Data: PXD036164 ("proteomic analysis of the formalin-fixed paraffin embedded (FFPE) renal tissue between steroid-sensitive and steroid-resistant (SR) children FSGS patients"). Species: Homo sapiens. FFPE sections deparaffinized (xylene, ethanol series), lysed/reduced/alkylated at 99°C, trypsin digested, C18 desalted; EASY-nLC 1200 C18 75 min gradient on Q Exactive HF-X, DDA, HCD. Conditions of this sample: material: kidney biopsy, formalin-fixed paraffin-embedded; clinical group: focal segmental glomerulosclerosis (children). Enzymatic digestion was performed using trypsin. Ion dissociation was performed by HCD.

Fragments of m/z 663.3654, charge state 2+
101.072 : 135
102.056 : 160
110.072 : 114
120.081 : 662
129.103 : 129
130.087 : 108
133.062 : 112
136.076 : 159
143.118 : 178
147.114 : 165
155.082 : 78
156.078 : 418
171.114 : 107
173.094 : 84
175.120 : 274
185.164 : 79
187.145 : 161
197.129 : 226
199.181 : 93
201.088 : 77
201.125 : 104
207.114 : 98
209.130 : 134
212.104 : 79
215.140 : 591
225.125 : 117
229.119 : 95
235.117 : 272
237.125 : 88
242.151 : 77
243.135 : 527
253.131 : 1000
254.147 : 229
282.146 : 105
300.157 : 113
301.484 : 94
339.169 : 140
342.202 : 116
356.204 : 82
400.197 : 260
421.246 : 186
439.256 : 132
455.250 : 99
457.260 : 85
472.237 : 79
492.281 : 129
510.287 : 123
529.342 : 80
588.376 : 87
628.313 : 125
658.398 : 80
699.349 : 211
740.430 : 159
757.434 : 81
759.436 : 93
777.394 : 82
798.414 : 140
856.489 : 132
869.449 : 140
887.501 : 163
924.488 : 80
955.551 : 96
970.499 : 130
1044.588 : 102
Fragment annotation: 253.131: y2 | 120.081: F immonium | 215.140: a2 | 243.135: b2 | 156.078: y1 | 400.197: y3 | 699.349: y6 | 143.118: internal AV-CO | 102.056: a1 | 869.449: y8 | 798.414: y7 | 439.256: b4-H2O | 970.499: y9 | 628.313: y5 | 510.287: b5-H2O | 225.125: b2-H2O | 110.072: H immonium | 300.157: internal VAE | 171.114: internal AV | 282.146: internal VAE-H2O | 201.125: internal EV-CO | 229.119: internal EV | 457.260: b4 | 173.094: internal TA | 155.082: internal TA-H2O | 242.151: internal AVA | 201.088: internal AE
Ranked matches:
#1 ELLTAVAEVFPH (99%)
Molecular formula: C62H96N14O18; Error: +10.2 ppm; Matched intensity: 56%; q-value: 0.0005; Source protein: Protein FAM151A (FAM151A, Q8WW52); Residues: 462-473; Species: Homo sapiens; Measured neutral mass: 1324.716 Da